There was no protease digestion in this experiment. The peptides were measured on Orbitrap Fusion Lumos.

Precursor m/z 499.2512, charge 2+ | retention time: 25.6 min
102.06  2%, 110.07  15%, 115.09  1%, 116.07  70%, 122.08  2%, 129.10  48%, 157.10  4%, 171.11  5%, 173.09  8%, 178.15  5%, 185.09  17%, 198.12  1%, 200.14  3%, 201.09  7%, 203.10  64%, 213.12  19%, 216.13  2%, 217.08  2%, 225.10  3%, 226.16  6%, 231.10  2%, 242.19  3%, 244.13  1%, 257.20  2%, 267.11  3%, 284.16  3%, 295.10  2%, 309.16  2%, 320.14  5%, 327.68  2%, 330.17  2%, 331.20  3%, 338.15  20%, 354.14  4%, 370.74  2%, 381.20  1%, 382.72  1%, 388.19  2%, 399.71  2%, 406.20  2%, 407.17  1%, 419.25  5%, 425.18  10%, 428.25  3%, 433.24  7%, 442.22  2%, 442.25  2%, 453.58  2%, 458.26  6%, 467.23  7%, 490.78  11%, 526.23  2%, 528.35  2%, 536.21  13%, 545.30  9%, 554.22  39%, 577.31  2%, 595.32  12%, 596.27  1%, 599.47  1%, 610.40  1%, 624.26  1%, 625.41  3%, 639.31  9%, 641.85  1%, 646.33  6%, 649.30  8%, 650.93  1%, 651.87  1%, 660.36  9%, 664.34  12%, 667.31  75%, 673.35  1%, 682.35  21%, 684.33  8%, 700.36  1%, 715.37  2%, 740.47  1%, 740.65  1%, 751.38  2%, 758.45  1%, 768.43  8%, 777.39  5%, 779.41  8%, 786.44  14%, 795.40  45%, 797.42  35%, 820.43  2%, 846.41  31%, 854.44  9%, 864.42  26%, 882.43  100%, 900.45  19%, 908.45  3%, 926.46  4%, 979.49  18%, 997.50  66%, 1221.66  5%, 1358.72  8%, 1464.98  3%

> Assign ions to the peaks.
m/z 102.06: Imm-E
m/z 110.07: Imm-H
m/z 116.07: y1
m/z 173.09: a2
m/z 185.09: y2-H2O
m/z 198.12: KS-H2O internal
m/z 201.09: b2
m/z 203.10: y2
m/z 216.13: KS internal
m/z 217.08: SE internal
m/z 225.10: HS internal
m/z 242.19: LK internal
m/z 267.11: EH internal
m/z 320.14: b3-H2O
m/z 330.17: SEL internal
m/z 331.20: y3
m/z 338.15: b3
m/z 354.14: EHS internal
m/z 407.17: b4-H2O
m/z 425.18: b4
m/z 458.26: SELK internal
m/z 467.23: HSEL internal
m/z 526.23: a5
m/z 536.21: b5-H2O
m/z 554.22: b5
m/z 639.31: a6
m/z 649.30: b6-H2O
m/z 660.36: y6
m/z 667.31: b6
m/z 777.39: b7-H2O
m/z 779.41: y7-H2O
m/z 795.40: b7
m/z 797.42: y7
m/z 854.44: a8
m/z 864.42: b8-H2O
m/z 882.43: b8
m/z 908.45: y8-H2O
m/z 926.46: y8
m/z 997.50: prec

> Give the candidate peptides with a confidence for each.
AEHSELKSP
Chance of being right: 99%

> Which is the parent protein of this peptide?
snRNA-activating protein complex subunit 2 (SNAPC2, Q13487), residues 299 to 307.

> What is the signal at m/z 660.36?
The ion y6 accounts for m/z 660.36: the last 6 residues (SELKSP), charge 1+.